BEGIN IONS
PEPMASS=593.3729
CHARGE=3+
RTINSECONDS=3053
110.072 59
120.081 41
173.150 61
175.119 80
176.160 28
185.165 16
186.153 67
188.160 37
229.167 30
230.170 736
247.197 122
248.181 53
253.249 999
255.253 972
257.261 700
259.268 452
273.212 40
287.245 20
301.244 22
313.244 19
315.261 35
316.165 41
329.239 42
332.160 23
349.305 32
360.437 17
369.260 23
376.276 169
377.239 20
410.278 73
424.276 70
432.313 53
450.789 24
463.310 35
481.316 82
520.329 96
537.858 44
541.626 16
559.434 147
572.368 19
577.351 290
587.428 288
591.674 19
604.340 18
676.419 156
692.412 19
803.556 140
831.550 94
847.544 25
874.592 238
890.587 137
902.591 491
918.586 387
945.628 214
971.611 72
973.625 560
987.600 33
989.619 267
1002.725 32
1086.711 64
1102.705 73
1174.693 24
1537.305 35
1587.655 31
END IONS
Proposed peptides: {"[TMT6plex]-K[TMT6plex]P[Oxidation]FAAIVGGSK[TMT6plex]": "likely, 75%"}
Measured neutral mass: 1777.097 Da
What each peak is: y_1 (376.276) | y_2 (463.310) | y_3 (520.329) | y_4 (577.351) | y_5 (676.419) | b_1 (587.428) | b_3 (847.544) | b_3²⁺ (424.276) | b_4 (918.586) | b_5 (989.619) | b_6 (1102.705) | b_4-H2O²⁺ (450.789) | b_5-H2O (971.611) | a_1 (559.434) | a_4 (890.587) | P[Oxidation]FA internal (332.160) | imm F (120.081) | tag ion (230.170)

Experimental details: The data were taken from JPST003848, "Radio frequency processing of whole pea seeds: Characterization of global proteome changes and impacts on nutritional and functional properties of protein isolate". This one is from Lathyrus oleraceus subsp. oleraceus. Conditions of this sample: material: seed protein isolate. Digestion was done with trypsin. Instrument | Q Exactive.